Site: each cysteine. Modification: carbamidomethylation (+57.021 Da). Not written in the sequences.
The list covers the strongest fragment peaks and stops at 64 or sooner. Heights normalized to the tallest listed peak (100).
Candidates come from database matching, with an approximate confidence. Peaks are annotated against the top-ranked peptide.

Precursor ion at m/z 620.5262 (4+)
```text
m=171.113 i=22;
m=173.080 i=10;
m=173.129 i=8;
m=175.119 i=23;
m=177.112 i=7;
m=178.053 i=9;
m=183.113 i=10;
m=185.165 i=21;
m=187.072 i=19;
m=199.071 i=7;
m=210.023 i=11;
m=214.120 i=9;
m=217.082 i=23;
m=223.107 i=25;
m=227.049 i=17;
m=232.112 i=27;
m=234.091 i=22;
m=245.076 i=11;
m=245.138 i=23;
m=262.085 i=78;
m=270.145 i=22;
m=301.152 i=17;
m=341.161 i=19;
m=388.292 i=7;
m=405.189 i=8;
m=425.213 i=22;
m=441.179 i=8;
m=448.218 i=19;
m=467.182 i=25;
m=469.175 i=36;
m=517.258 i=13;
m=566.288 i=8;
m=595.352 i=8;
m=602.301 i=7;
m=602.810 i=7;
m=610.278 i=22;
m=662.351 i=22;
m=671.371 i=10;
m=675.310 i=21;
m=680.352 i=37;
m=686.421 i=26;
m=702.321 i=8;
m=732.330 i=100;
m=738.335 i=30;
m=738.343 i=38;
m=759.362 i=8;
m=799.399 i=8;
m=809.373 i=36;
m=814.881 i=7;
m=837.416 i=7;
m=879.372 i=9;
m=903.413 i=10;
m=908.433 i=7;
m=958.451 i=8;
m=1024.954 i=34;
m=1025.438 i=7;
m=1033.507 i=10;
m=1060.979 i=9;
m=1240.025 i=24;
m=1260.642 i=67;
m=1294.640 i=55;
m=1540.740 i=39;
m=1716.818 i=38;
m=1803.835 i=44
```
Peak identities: no assignments
Putative IDs: unknown

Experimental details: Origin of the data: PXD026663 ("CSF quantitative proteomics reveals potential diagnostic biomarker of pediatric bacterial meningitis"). Taxon: Homo sapiens. Sample conditions: material: cerebrospinal fluid. The peptides come from proteins digested with trypsin. Acquisition was done on Q Exactive. Charge deconvolution was applied to those fragments whose charge was readable.